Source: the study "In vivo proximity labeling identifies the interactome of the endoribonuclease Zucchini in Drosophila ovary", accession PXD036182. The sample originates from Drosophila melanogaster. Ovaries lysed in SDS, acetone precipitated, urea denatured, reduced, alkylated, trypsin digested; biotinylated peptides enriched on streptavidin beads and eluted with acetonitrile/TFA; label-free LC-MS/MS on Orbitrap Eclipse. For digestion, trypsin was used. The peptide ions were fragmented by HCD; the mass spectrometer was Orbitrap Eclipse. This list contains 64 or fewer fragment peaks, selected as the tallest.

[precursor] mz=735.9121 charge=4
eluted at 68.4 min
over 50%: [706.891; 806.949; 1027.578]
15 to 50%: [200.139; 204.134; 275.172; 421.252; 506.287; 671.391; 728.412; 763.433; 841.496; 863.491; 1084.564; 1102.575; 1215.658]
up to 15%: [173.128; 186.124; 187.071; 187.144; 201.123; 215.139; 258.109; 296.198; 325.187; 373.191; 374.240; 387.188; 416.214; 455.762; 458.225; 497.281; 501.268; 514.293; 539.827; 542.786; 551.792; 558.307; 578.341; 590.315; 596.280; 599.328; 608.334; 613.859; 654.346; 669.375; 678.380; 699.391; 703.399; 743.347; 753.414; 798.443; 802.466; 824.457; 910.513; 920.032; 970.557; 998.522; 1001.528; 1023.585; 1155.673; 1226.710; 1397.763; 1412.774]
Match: K(cam)LC(cam)VLGLC(cam)TLISLGEAKPQVLSEVAGK (confidence 45%); else (cam)-KLC(cam)VLGLC(cam)TLISLGEAKPQVLSEVAGK (confidence 40%)
Too few site-determining ions to place the modification firmly.
Source protein: GH01576p (msk, Q86NK4) | Protein's organism: Drosophila melanogaster
Matched peaks (best match):
173.128 → internal IS-CO
186.124 → y2-H2O
187.071 → internal GE
187.144 → internal TL-CO
200.139 → internal AK
201.123 → internal IS
204.134 → y2
215.139 → internal TL
258.109 → internal GEA
275.172 → y3
325.187 → internal PQV
373.191 → internal LC(cam)V
374.240 → y4
387.188 → internal SLGE
421.252 → b7^2+
501.268 → b8^2+
514.293 → y10^2+
542.786 → b9-H2O^2+
551.792 → b9^2+
558.307 → b4
578.341 → y11^2+
590.315 → y6
599.328 → b10-H2O^2+
608.334 → b10^2+
613.859 → y12^2+
654.346 → internal PQVLSE
669.375 → y13-H2O^2+
671.391 → b5
678.380 → y13^2+
699.391 → b12-H2O^2+
703.399 → y7
706.891 → y14^2+
728.412 → b6
763.433 → y15^2+
798.443 → y16-NH3^2+
802.466 → y8
806.949 → y16^2+
841.496 → b7
863.491 → y17^2+
920.032 → y18^2+
970.557 → y19^2+
1001.528 → b8
1027.578 → y10
1084.564 → b9-H2O
1102.575 → b9
1155.673 → y11
1215.658 → b10
1226.710 → y12
1397.763 → b26^2+
1412.774 → y14